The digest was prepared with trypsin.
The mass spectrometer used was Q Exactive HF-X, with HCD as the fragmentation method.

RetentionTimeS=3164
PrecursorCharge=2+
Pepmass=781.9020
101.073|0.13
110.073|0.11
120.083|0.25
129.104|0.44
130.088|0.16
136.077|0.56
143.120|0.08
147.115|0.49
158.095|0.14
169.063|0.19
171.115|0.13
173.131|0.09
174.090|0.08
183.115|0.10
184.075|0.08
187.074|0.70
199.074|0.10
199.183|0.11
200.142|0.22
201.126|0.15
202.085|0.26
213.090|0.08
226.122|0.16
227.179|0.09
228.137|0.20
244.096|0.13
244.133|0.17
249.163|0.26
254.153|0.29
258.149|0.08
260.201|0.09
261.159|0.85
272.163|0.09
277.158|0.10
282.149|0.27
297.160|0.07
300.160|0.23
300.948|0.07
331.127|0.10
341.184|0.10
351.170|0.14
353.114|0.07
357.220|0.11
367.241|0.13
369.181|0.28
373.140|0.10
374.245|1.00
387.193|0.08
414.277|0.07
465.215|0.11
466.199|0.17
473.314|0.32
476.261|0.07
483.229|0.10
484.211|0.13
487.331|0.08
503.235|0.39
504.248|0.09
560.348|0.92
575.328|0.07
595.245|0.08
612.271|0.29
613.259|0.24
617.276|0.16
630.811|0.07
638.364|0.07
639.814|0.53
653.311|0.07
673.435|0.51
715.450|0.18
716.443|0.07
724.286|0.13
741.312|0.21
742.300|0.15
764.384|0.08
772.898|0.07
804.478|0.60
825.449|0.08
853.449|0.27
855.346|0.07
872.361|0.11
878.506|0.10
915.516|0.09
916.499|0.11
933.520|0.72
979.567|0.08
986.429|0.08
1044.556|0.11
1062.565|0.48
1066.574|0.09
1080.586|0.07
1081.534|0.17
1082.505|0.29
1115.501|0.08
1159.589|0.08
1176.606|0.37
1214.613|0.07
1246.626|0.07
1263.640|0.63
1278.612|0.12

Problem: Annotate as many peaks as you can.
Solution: y1 at 147.115 | y2 at 261.159 | y3 at 374.245 | y4 at 473.314 | y5 at 560.348 | y6 at 673.435 | y7 at 804.478 | y8 at 933.520 | y9 at 1062.565 | y10 at 1176.606 | y11 at 1263.640 | b2 at 187.074 | b3 at 300.160 | b4 at 387.193 | y1-H2O at 129.104 | y1-NH3 at 130.088 | y2-NH3 at 244.133 | y3-NH3 at 357.220 | y8-H2O at 915.516 | y8-NH3 at 916.499 | y9-H2O at 1044.556 | y10-NH3 at 1159.589 | y11-NH3 at 1246.626 | b2-H2O at 169.063 | b3-H2O at 282.149 | b4-H2O at 369.181 | b5-H2O at 483.229 | b5-NH3 at 484.211 | b6-H2O at 612.271 | b6-NH3 at 613.259 | b7-H2O at 741.312 | b7-NH3 at 742.300 | b8-H2O at 872.361 | b9-NH3 at 986.429 | a3 at 272.163 | precursor-H2O²⁺ at 772.898 | int. GL-CO at 143.120 | int. GL at 171.115 | int. LS-CO at 173.131 | int. SN-CO at 174.090 | int. LS-H2O at 183.115 | int. SN-H2O at 184.075 | int. LN-CO at 200.142 | int. LS at 201.126 | int. SN at 202.085 | int. LN at 228.137 | int. NE at 244.096 | int. GLS at 258.149 | int. SNE at 331.127 | int. NEE at 373.140

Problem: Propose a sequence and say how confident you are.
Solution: {"EGLSNEEMLSVLNK": "99%"}

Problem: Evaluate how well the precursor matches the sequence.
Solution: The calculated value is m/z 781.8902, and the resulting error is +15.1 ppm.

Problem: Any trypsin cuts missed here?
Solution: There are none.

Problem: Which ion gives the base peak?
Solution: The annotation at m/z 374.245 is y3, which stands for the last 3 residues (LNK), charge 1+.